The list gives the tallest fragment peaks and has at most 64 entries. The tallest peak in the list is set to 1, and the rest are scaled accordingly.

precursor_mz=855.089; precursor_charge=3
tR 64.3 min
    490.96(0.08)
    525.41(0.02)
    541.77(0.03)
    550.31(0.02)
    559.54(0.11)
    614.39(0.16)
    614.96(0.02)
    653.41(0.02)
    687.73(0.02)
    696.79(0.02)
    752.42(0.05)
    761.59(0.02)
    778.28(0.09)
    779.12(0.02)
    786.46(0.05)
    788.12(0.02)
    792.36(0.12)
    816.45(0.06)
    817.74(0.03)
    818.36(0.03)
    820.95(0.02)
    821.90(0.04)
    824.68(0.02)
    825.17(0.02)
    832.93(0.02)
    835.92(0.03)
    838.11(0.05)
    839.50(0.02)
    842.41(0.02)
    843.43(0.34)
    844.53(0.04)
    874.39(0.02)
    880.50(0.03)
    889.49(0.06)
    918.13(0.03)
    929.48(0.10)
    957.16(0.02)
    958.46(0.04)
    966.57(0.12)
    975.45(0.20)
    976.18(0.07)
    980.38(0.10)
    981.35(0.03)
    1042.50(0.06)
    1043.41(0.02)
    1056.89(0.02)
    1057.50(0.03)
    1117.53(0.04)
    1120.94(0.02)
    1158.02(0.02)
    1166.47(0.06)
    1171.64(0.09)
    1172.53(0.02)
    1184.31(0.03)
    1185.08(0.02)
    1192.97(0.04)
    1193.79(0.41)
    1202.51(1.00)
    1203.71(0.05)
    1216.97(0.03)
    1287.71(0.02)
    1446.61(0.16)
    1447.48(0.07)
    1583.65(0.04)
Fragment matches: {"490.96": "y6^2", "525.41": "b2", "559.54": "y7^2", "614.39": "y2", "653.41": "b3", "696.79": "y9^2", "786.46": "y4", "792.36": "b10^2", "816.45": "b4", "843.43": "y5", "844.53": "y5 M+1", "874.39": "y12^2", "889.49": "b12^2", "918.13": "b13^2", "929.48": "b5", "966.57": "b14-H2O^2", "975.45": "b14^2", "980.38": "y6", "981.35": "y6 M+1", "1042.50": "b6", "1043.41": "b6 M+1", "1056.89": "b15^2", "1117.53": "y7", "1171.64": "b7", "1172.53": "b7 M+1", "1446.61": "b9", "1447.48": "b9 M+1", "1583.65": "b10"}
Proposed peptides:
* [TMTpro]-GYQYILEC[Carbamidomethyl]DHHGGDYK[TMTpro], probability 99%
Mods: a TMTpro tag on the N-terminus, carbamidomethylation on C8 and a TMTpro tag on K16; Calculated mass: 2562.2459 Da; Share of listed intensity explained: 47%; Cleavages seen: 13 of 15; Neutral mass: 2562.245 Da; Residues the ladder does not order: G1-Y2, C8-D9

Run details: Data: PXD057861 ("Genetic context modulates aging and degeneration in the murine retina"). The sample material stems from Mus musculus. The sample: material: retina; mixed conditions: nine mouse strains at 4, 12 and 18 months, both sexes, plus pooled carrier channel. Proteins were digested with trypsin. MS2 spectra: CID, acquired on Orbitrap Eclipse. Low-resolution MS/MS; allow 0.5 m/z on fragment masses.